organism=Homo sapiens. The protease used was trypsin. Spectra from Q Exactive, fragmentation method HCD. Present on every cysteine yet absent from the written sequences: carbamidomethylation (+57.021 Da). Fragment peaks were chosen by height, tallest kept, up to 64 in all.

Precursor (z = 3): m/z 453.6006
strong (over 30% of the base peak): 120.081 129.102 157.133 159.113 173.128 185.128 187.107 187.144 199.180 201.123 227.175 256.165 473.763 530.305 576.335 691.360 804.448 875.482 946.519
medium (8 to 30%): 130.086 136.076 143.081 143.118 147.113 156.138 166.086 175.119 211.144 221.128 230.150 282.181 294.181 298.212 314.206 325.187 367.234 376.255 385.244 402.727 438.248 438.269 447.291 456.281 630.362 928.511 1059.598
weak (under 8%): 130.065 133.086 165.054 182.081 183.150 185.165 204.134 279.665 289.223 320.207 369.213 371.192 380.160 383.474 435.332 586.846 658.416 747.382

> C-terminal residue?
K (lysine).

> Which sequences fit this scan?
- VSILAAIDEASK[+14.0157]K (confidence 90%)

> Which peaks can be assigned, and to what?
ion	m/z
y1-18	129.102
y1-17	130.086
int. AA	143.081
y1	147.113
int. LA-28	157.133
a2	159.113
int. SI-28	173.128
int. LA	185.128
b2	187.107
int. IL-28	199.180
int. SI	201.123
int. IL	227.175
int. SK[+14.0157]	230.150
int. LAA	256.165
y5-18(2+)	279.665
b3-18	282.181
y2	289.223
int. ILA	298.212
int. SIL	314.206
int. AAID	371.192
y3	376.255
int. SILA	385.244
y7(2+)	402.727
y8(2+)	438.248
y4	447.291
y9(2+)	473.763
y10(2+)	530.305
y5	576.335
y11(2+)	586.846
y12(2+)	630.362
y6	691.360
y7	804.448
y8	875.482
y9-18	928.511
y9	946.519
y10	1059.598

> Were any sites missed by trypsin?
None.

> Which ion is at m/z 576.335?
The identity of the m/z 576.335 peak is y5: the last 5 residues (EASKK), charge 1+.

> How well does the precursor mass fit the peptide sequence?
Calc. m/z 453.6012, error -1.3 ppm.